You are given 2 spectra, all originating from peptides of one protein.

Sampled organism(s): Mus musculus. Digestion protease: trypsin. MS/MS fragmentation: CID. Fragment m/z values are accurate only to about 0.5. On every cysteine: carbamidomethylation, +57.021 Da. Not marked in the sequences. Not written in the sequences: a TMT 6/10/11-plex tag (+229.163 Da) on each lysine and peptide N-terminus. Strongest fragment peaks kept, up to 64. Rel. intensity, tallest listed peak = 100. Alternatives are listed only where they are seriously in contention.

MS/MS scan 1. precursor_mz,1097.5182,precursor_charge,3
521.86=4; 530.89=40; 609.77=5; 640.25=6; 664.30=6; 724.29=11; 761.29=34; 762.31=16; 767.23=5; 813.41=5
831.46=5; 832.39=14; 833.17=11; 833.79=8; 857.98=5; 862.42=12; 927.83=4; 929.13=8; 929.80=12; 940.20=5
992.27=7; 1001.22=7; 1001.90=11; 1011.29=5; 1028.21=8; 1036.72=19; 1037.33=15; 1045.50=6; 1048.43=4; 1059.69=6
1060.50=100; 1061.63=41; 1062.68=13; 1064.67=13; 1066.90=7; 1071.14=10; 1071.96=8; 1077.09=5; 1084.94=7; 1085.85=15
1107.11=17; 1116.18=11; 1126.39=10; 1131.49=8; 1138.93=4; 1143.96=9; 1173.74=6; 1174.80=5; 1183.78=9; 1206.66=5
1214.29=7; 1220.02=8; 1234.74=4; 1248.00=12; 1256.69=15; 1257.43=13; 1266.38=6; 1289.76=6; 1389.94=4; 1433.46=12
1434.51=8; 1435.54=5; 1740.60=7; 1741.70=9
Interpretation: MSLYSEADSGYGSYGGFASAPTTPCQK
Estimated confidence: high
Competing matches: none found
Labelled peaks:
m/z 1060.50: y7
m/z 1061.63: y7 iso1
m/z 530.89: y7++
m/z 761.29: y4
m/z 1036.72: b18++
m/z 1107.11: b20-H2O++
m/z 762.31: y4 iso1
m/z 1256.69: b23-H2O++
m/z 862.42: y5
m/z 929.80: y16++
m/z 1433.46: b11
m/z 724.29: b4
m/z 1001.90: y17-H2O++ or b17++
m/z 1116.18: b20++
m/z 1126.39: b8
m/z 1741.70: b14 iso1
m/z 1434.51: b11 iso1
m/z 1131.49: y8
m/z 992.27: b17-H2O++
m/z 1740.60: b14
m/z 664.30: y3
m/z 609.77: y9++
m/z 927.83: b16++

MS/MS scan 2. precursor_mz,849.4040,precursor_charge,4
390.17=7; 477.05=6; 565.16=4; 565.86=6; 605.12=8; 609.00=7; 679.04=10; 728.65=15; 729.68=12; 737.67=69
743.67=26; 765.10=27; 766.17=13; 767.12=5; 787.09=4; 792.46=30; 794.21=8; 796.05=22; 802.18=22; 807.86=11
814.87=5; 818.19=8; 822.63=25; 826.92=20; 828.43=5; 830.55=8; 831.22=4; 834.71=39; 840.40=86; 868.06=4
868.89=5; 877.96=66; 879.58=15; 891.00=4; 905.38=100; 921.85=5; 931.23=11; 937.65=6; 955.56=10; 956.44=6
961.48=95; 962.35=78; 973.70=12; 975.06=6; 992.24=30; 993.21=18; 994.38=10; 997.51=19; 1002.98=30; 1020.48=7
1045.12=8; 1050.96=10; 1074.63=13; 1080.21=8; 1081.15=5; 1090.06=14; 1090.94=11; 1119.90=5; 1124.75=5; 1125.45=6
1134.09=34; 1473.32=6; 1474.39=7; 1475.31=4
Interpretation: CPVCGSFYREPIILPCSHNLCQACAR
Estimated confidence: high
Competing matches: none found
Labelled peaks:
m/z 905.38: b13++
m/z 961.48: b14++
m/z 737.67: y12++
m/z 992.24: y8
m/z 765.10: y6
m/z 743.67: b10++
m/z 993.21: y8 iso1
m/z 1090.06: b16++
m/z 766.17: y6 iso1
m/z 973.70: b22+++
m/z 679.04: b9++
m/z 955.56: y16++
m/z 794.21: y13++
m/z 605.12: y5
m/z 390.17: b1
m/z 1473.32: y12
m/z 477.05: y4
m/z 565.16: y9++

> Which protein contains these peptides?
E3 ubiquitin-protein ligase TRIM9 (Trim9, Q8C7M3).

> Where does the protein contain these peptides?
CPVCGSFYREPIILPCSHNLCQACAR (10-35), MSLYSEADSGYGSYGGFASAPTTPCQK (68-94).

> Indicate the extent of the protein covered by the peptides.
They cover 6% of the protein, 53 of its 817 residues.